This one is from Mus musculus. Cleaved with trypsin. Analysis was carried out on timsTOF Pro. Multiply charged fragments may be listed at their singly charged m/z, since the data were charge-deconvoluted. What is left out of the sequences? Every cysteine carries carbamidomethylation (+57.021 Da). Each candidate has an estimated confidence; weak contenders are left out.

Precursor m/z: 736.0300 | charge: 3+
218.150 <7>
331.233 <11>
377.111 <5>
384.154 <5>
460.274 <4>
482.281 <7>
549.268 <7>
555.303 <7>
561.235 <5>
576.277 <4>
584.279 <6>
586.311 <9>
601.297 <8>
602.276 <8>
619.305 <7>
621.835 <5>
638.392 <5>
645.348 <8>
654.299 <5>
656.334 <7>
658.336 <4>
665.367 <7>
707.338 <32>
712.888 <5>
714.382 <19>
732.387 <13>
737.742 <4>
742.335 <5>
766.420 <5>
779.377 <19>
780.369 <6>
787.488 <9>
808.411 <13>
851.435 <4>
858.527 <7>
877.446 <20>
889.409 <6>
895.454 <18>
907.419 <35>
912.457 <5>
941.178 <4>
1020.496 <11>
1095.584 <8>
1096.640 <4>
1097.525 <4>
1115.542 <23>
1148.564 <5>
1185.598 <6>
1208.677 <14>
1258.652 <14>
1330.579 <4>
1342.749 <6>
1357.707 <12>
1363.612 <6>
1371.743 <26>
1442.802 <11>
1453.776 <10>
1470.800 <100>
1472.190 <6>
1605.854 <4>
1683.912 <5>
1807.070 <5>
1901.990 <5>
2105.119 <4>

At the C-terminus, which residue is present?
K, lysine.

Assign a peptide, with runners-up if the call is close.
QIFETIYYGALEASCELAK
Assignment confidence: 99%
Other possibilities: none in contention

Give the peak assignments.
{"y8+": 907.42, "y6+": 707.34, "b9+": 1115.54, "b7-H2O+": 877.45, "b6-H2O+": 714.38, "b7+": 895.45, "b6+": 732.39, "y9+": 1020.50, "y3+": 331.23, "b5-H2O+": 601.30, "b5-NH3+": 602.28, "y2+": 218.15, "b5+": 619.31, "y8-H2O+": 889.41, "internal YYG": 384.15, "y11+": 1148.56, "internal SCE": 377.11, "y4+": 460.27, "b9-H2O+": 1097.53}

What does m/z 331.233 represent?
The signal at m/z 331.233 is annotated y3+: the last 3 residues (LAK), charge 1+.

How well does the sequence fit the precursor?
Taking 736.0294 as the calculated m/z, the error equals +0.8 ppm.

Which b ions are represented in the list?
b5, b6, b7 and b9.

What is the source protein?
Ribonucleoside-diphosphate reductase large subunit (Rrm1, P07742), residues 530 to 548.